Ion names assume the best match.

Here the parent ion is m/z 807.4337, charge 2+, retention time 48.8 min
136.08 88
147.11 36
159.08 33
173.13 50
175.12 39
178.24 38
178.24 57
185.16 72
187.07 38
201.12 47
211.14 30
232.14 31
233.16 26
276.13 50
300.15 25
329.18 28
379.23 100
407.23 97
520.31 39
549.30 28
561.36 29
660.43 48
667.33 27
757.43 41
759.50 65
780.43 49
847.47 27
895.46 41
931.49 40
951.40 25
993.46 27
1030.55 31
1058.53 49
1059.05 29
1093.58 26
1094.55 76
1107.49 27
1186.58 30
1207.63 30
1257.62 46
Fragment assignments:
  147.11 y1 +K
  757.43 y7
  931.49 y9 +SS
  1094.55 y10 +Y
  1207.63 y11 +I
  407.23 b4
  520.31 b5 +I
  1257.62 b12
  1030.55 y10-CH4SO
  379.23 a4
  136.08 Imm-Y
Best hit: [Gln->pyro-Glu]-QPVVIYSSPGVM[Oxidation]LPK (confidence 90%)
Modified residues: cyclisation to pyroglutamate on the N-terminus and oxidation on M12; Theoretical neutral mass: 1612.8535 Da; From protein: Carnitine O-acetyltransferase (CRAT, P43155); Position in protein: 112-126; Protein's organism: Homo sapiens; Measured neutral mass: 1612.853 Da; Residues whose order the peaks leave open: Q1-V4, P9-M12, L13-P14

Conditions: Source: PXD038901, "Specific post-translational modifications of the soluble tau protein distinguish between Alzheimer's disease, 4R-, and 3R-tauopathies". The sample was taken from Homo sapiens. Sample details: material: post mortem brain cortex. Proteolysis: trypsin. The fragmentation method was HCD, and the measurements were made on Orbitrap Fusion Lumos.